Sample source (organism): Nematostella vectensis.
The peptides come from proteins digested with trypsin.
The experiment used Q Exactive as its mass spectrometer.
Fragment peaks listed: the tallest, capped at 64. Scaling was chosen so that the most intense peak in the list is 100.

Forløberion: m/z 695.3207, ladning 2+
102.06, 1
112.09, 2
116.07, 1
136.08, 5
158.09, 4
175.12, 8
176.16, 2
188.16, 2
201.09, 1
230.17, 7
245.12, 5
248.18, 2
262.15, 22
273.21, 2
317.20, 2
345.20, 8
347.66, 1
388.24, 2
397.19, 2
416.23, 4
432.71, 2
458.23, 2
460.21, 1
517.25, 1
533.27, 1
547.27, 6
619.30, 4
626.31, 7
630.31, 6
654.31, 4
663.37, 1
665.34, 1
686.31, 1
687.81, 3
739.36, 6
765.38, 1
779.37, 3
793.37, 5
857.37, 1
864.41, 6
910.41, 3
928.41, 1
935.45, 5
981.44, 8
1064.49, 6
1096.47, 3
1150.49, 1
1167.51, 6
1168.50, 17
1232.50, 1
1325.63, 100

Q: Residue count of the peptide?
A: Residue count: 10.

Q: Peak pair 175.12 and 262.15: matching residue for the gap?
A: They sit 87.03 apart, and that matches serine (S) (residue mass 87.03).

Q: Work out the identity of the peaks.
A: y1 = 175.12 | y2 = 262.15 | y5 = 533.27 | b1 = 345.20 | b2 = 416.23 | b3 = 547.27 | b5 = 857.37 | b6 = 928.41 | y1-NH3 = 158.09 | y2-NH3 = 245.12 | y7-CH4SO = 779.37 | y8-CH4SO = 910.41 | b4-CH4SO = 630.31 | b5-CH4SO = 793.37 | b6-CH4SO = 864.41 | b7-CH4SO = 935.45 | b7-H2O = 981.44 | b8-CH4SO = 1064.49 | a1 = 317.20 | a2 = 388.24 | precursor-H2O(2+) = 686.31 | E immonium = 102.06 | R-NH3 immonium = 112.09 | Y immonium = 136.08 | intact tag = 230.17

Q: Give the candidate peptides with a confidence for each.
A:
- [TMT6plex]-DAMM[Oxidation]YAAESR - 0.98

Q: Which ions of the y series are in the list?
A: y1, y2 and y5.

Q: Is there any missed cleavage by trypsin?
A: None.